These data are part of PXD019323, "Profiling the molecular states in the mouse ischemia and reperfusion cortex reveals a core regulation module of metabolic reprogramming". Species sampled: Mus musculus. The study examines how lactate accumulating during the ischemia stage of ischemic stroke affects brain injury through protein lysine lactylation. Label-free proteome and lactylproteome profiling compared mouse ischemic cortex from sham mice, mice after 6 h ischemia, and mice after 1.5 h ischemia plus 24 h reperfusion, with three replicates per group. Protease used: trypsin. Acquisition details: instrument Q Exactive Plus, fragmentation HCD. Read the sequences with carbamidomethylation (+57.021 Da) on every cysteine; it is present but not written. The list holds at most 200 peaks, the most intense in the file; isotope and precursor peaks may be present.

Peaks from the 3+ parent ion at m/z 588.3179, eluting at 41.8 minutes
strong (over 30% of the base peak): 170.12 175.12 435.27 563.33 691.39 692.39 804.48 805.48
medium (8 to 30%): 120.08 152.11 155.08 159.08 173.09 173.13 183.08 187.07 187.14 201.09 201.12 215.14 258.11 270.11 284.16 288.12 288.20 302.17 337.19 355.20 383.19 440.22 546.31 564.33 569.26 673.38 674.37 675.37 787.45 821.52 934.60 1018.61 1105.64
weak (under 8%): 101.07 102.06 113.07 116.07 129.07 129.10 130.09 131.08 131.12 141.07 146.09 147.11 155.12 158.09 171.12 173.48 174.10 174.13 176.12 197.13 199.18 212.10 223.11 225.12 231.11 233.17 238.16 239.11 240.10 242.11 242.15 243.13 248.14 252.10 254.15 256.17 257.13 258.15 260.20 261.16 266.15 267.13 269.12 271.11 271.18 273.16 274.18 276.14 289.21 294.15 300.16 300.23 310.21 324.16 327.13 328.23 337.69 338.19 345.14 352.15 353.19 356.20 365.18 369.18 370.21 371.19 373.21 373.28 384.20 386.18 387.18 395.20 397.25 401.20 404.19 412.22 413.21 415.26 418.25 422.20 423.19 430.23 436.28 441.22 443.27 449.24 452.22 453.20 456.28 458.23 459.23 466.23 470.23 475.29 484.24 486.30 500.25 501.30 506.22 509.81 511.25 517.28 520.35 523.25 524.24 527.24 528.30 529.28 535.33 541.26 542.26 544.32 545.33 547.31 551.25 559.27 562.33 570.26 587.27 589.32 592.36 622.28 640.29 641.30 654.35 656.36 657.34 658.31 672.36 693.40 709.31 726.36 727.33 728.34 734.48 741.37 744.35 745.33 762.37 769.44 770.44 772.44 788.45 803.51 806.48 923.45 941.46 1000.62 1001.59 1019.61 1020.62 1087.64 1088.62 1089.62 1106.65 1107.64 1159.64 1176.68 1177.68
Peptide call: EASLGEASK[+86.0368]LQQFLR - 90%
Mass error: +3.3 ppm | Precursor neutral mass: 1761.932 Da
Interpreted peaks: 101.07 is immonium Q, 102.06 is a1, 120.08 is immonium F, 131.08 is int AS-CO, 141.07 is int AS-H2O, 158.09 is y1-NH3, 159.08 is int AS, 173.09 is a2, 173.13 is int SL-CO, 174.10 is a2 M+1, 174.13 is int SL-CO M+1, 175.12 is y1, 176.12 is y1 M+1, 183.08 is b2-H2O, 187.07 is int GE, 201.09 is b2, 201.12 is int SL, 233.17 is int FL-CO, 240.10 is int GEA-H2O, 242.15 is int LQ, 248.14 is int QF-CO, 257.13 is int QQ, 258.11 is int GEA, 258.15 is int SLG, 261.16 is int FL, 270.11 is b3-H2O, 271.11 is b3-H2O M+1, 271.18 is y2-NH3, 274.18 is int SK[+86.0368]-CO, 276.14 is int QF, 284.16 is int SK[+86.0368]-H2O, 288.12 is b3, 288.20 is y2, 289.21 is y2 M+1, 300.16 is int LGE, 300.23 is int K[+86.0368]L-CO, 302.17 is int SK[+86.0368], 328.23 is int K[+86.0368]L, 345.14 is int GEAS, 370.21 is int LQQ, 371.19 is int LGEA, 373.21 is a4, 383.19 is b4-H2O, 384.20 is b4-H2O M+1, 397.25 is int SK[+86.0368]L-H2O, 401.20 is b4, 404.19 is int QQF, 415.26 is int SK[+86.0368]L, 418.25 is y3-NH3, 430.23 is a5, 435.27 is y3, 436.28 is y3 M+1, 440.22 is b5-H2O, 441.22 is b5-H2O M+1, 456.28 is int K[+86.0368]LQ, 458.23 is b5, 459.23 is b5 M+1, 486.30 is int ASK[+86.0368]L, 501.30 is y7-NH3(2+), 509.81 is y7(2+), 517.28 is int LQQF, 544.32 is y8-H2O(2+), 546.31 is y4-NH3, 547.31 is y4-NH3 M+1, 563.33 is y4, 564.33 is y4 M+1, 569.26 is b6-H2O, 570.26 is b6-H2O M+1, 640.29 is b7-H2O, 641.30 is b7-H2O M+1, 658.31 is b7, 674.37 is y5-NH3, 675.37 is y5-NH3 M+1, 691.39 is y5, 692.39 is y5 M+1, 693.40 is y5 M+2, 727.33 is b8-H2O, 728.34 is b8-H2O M+1, 745.33 is b8, 787.45 is y6-NH3, 788.45 is y6-NH3 M+1, 804.48 is y6, 805.48 is y6 M+1, 806.48 is y6 M+2, 941.46 is b9-H2O, 1001.59 is y7-NH3, 1018.61 is y7, 1019.61 is y7 M+1, 1020.62 is y7 M+2, 1087.64 is y8-H2O, 1088.62 is y8-NH3, 1089.62 is y8-NH3 M+1, 1105.64 is y8, 1106.65 is y8 M+1, 1107.64 is y8 M+2, 1159.64 is y9-NH3, 1176.68 is y9, 1177.68 is y9 M+1